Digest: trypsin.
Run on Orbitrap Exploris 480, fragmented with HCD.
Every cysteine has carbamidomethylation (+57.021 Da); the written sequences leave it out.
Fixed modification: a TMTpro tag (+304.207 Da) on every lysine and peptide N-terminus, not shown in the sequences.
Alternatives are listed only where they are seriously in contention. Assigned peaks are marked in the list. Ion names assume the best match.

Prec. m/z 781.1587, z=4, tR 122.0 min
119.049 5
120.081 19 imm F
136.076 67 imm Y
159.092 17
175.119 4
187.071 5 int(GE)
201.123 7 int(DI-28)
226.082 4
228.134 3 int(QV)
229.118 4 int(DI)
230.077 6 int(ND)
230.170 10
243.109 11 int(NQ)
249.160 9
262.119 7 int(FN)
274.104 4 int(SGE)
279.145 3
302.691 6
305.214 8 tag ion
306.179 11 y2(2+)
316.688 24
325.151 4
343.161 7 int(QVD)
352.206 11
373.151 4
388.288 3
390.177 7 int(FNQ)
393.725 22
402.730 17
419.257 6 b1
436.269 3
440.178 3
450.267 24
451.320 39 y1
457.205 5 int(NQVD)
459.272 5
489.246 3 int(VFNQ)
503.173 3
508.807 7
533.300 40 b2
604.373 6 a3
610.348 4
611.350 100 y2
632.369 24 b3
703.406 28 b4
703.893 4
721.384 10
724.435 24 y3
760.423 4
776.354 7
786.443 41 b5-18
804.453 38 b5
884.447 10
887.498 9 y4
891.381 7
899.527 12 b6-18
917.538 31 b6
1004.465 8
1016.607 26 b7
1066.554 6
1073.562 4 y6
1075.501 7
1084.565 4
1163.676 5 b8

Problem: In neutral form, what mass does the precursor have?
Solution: Using (m/z − 1.00728) × 4, the mass is 3120.606 Da.

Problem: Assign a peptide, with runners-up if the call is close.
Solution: NNVATLVFNQVDINDSGEYICK
Assignment confidence: almost certain
Other possibilities: none close